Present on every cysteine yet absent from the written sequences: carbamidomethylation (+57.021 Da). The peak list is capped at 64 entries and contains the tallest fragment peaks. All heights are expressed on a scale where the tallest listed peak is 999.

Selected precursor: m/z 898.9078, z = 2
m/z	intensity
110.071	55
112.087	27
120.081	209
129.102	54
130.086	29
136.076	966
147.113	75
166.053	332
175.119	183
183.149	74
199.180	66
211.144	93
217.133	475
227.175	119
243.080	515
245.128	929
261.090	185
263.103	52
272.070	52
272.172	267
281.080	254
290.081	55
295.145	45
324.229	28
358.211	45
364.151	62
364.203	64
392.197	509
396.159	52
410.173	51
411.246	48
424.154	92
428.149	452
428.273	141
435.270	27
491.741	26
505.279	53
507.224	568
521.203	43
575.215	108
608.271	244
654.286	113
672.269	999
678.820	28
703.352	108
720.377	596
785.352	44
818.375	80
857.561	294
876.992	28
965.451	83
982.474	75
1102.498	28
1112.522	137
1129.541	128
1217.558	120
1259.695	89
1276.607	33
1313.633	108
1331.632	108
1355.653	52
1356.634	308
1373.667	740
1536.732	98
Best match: [Acetyl]-SMYPFFFDYERPR [firm]
Elemental formula: C86H113N19O22S; Precursor mass error: -1.0 ppm; Intensity explained: 60%; Backbone bonds with an ion: 9 of 12; From protein: Heat shock protein (SFRICE022535.2, A0A2H1WH29); Taxon: Spodoptera frugiperda; Measured neutral mass: 1795.801 Da; Residues the ladder does not order: S1-M2, F7-D8, Y9-E10
Explained peaks:
175.119 y1
272.172 y2
428.273 y3
720.377 y5
982.474 y7
491.741 y7(2+)
1129.541 y8
1276.607 y9
1373.667 y10
1536.732 y11
261.090 b2
424.154 b3
521.203 b4
411.246 y3-17
703.352 y5-17
818.375 y6-17
965.451 y7-17
1112.522 y8-17
1355.653 y10-18
1356.634 y10-17
678.820 y10-17(2+)
243.080 b2-18
396.159 a3
217.133 internal PF-28
245.128 internal PF
263.103 internal FD
295.145 internal FF
392.197 internal PFF
410.173 internal FFD
112.087 Imm-R-17
120.081 Imm-F
136.076 Imm-Y

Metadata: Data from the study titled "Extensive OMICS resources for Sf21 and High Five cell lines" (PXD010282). Organisms in this study: Spodoptera frugiperda and Trichoplusia ni. Sample details: strain: Sf21; material: cells; extract: tryptic peptides, high pH reversed-phase prefractionated; method: MaxQuant Andromeda peak list, HCD FTMS. The sample was digested using trypsin. The software merged each recognised isotope cluster into one peak at charge 1.